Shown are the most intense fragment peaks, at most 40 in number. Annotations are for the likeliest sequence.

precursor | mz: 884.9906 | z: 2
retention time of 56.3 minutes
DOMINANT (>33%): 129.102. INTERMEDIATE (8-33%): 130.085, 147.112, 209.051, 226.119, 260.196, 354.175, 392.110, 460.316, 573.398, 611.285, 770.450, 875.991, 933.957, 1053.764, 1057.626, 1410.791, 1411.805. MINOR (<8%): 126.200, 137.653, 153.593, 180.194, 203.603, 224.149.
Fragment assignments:
147.112 y1
260.196 y2
460.316 y4
573.398 y5
1057.626 y9
1410.791 y12
129.102 y1-H2O
130.085 y1-NH3
875.991 precursor-H2O++
354.175 int(PQQ)
1411.805 y12 isotope
Sequence: ETKPQQEQQVLSLLK
Confidence in the match: strong, 90%
Not ruled out: n/a
Modified residues: none; Monoisotopic mass: 1767.9731 Da; Bonds covered: 6 of 14; Species: Nitrospira moscoviensis; Observed mass: 1767.967 Da; Order taken from the database: E1-K3, P4-Q6, E7-V10, S12-L13

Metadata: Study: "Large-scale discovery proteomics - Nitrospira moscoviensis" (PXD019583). The sample originates from Nitrospira moscoviensis. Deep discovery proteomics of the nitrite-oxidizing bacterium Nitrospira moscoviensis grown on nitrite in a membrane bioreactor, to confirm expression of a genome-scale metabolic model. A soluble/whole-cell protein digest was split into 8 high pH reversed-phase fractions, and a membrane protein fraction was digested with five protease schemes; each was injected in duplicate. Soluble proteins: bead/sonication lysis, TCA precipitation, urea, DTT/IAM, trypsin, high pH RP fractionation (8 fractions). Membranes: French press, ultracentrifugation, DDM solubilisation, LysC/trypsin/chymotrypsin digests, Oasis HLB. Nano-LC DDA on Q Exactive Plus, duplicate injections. Experimental condition: run type: fraction series; strain: M-1; genome: NZ_CP011801.1; material: cells; medium: NOB mineral salts medium with nitrite; setting: membrane bioreactor, steady state; extract: soluble protein fraction, high pH reversed-phase fractionated; fraction: high pH fraction 8. The sample was digested using trypsin.